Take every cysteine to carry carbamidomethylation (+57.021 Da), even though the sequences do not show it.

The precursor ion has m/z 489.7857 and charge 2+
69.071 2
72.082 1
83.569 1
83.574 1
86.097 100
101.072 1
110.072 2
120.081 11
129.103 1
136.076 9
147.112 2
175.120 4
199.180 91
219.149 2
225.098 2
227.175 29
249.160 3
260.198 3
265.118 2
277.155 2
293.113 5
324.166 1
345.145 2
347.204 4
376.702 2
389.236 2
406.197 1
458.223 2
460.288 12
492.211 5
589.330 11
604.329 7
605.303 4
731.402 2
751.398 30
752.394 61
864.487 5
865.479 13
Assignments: 175.120: y(1), 347.204: y(3), 460.288: y(4), 589.330: y(5), 752.394: y(6), 376.702: y(6)²⁺, 865.479: y(7), 227.175: b(2), 199.180: a(2), 249.160: int LY-CO, 265.118: int YE-CO, 277.155: int LY, 293.113: int YE, 406.197: int LYE, 86.097: immonium L/I, 136.076: immonium Y
Top candidate: ILYELTAR (99%)
Chemical formula: C45H75N11O13
Matched intensity: 79%
Bonds covered: 6 of 7
Precursor neutral mass: 977.557 Da
Residues the ladder does not order: T6-A7

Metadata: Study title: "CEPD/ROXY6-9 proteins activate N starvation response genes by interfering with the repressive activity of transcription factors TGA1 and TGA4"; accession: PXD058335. Organism: Arabidopsis thaliana. Proximity labeling (TurboID) was used to identify proteins near the glutaredoxin-like protein ROXY9/CEPD in Arabidopsis roots, to understand how CEPDs activate nitrogen starvation response genes through TGA1/TGA4 transcription factors. Roots from UBQ10:HA2-TurboID-ROXY9 lines (cepd quadruple mutant background) and a UBQ10:HA2-TurboID control line, grown under full-nutrition or full-to-low nitrogen transfer regimes, were biotin-labeled in 4 independent experiments. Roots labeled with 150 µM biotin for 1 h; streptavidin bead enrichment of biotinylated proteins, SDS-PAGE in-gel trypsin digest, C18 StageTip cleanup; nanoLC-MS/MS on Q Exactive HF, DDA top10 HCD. Sample conditions: strain: Col-0; material: root; treatment: biotin 150 µM, 1 h; extract: streptavidin pull-down of biotinylated proteins. Proteolysis: trypsin. The instrument was Q Exactive HF. Fragments with a clear isotope pattern were recalculated as singly charged ions.